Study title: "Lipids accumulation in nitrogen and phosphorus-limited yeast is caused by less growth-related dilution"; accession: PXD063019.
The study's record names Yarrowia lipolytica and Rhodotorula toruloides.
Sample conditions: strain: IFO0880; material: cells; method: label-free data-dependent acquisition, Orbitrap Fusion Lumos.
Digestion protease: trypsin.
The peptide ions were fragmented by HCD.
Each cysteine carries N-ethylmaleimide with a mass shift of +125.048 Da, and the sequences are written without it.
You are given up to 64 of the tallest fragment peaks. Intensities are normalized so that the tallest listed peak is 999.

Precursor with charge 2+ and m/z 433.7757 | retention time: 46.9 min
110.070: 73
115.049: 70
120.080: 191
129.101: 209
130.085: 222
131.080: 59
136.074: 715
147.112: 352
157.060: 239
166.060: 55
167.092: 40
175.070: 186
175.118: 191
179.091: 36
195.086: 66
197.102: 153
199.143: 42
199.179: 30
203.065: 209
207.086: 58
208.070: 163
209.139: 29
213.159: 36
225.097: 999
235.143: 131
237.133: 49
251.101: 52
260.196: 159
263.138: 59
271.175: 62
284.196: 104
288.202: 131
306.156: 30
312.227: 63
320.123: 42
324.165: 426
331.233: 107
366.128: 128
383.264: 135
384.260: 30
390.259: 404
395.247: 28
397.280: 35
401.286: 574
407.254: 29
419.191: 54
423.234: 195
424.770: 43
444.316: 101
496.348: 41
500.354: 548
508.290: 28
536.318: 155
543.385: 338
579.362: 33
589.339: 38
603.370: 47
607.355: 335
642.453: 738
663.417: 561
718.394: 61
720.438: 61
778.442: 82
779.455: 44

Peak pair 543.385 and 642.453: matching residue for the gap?
Gap: 99.068 | Match: valine (V) | Residue mass: 99.068

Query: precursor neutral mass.
865.537 Da, the result of (m/z minus 1.00728) times 2.

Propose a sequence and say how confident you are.
SHVVIALK
How sure: very strong, 99%

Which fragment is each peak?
{"110.070": "Imm-H", "129.101": "y_1-18", "130.085": "y_1-17", "147.112": "y_1", "197.102": "a_2", "199.143": "int. VV", "207.086": "b_2-18", "209.139": "int. HV-28", "213.159": "int. VI", "225.097": "b_2", "237.133": "int. HV", "260.196": "y_2", "284.196": "int. VIA", "306.156": "b_3-18", "312.227": "int. VVI", "324.165": "b_3", "331.233": "y_3", "383.264": "int. VVIA", "390.259": "y_7^2+", "397.280": "int. VIAL", "423.234": "b_4", "424.770": "precursor-18^2+", "444.316": "y_4", "536.318": "b_5", "543.385": "y_5", "579.362": "a_6", "589.339": "b_6-18", "607.355": "b_6", "642.453": "y_6", "720.438": "b_7"}

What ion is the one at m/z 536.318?
At m/z 536.318: b_5, corresponding to the first 5 residues (SHVVI), charge 1+.